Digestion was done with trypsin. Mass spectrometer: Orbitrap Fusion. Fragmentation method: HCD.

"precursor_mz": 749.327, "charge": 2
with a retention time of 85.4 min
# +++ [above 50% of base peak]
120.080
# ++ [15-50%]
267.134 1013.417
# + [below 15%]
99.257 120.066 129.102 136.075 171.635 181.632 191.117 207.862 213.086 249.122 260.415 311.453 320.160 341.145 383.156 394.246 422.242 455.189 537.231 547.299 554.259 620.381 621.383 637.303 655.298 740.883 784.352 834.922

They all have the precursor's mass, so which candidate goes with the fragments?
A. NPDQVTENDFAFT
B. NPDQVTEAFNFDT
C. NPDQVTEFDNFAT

Candidate A, NPDQVTENDFAFT. Match counts for b and y ions: 7 for A, 5 for B and 5 for C.

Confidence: 99%
Assigned peaks:
* 120.080 = imm. F
* 1013.417 = b9
* 267.134 = y2
* 554.259 = b5
* 249.122 = y2-H2O
* 455.189 = b4
* 784.352 = b7
* 537.231 = b5-NH3
* 655.298 = b6
* 320.160 = y3-H2O
* 637.303 = b6-H2O
* 341.145 = int(PDQ)
* 213.086 = int(PD)
* 120.066 = y1